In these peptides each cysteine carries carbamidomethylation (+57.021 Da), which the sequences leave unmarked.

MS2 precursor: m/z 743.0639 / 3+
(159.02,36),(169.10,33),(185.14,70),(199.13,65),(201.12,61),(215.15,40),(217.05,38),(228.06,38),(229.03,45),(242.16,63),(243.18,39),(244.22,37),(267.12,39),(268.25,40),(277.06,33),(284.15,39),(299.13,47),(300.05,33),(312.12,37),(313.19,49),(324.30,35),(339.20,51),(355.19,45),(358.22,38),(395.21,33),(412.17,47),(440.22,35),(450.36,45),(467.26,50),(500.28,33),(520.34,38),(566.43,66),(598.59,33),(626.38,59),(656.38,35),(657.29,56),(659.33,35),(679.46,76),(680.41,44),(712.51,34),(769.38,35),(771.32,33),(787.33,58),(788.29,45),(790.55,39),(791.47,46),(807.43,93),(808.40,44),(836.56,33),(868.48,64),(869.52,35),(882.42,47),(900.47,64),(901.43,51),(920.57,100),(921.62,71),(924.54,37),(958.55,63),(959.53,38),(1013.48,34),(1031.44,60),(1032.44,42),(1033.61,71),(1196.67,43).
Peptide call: QADDEDLLMYLLQLVQALK[+8.0142] (very high, 99%)
Modifications: a heavy SILAC label on K19
Formula: C93[13C]6H163N21[15N]2O32S
Calculated mass: 2226.1697 Da
Share of listed intensity explained: 32%
Cleavages seen: 11 of 18
Protein match: Phosphatidylinositol 3-kinase catalytic subunit type 3 (PIK3C3, Q8NEB9)
Protein positions: 386-404
Protein's organism: Homo sapiens
Neutral mass: 2226.170 Da
Residues the ladder does not order: Q1-L7, L18-K19
Fragment assignments: 268.25 = y_2, 339.20 = y_3, 467.26 = y_4, 566.43 = y_5, 679.46 = y_6, 680.41 = y_6 iso1, 787.33 = b_7, 807.43 = y_7, 808.40 = y_7 iso1, 900.47 = b_8, 920.57 = y_8, 921.62 = y_8 iso1, 1031.44 = b_9, 1032.44 = b_9 iso1, 1033.61 = y_9, 1196.67 = y_10

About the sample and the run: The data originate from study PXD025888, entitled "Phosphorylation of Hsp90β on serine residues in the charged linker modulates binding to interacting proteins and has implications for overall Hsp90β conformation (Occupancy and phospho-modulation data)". This sample is of Homo sapiens origin. Mass spectrometer used: Orbitrap Fusion. Expect fragment mass errors of up to 0.5 m/z.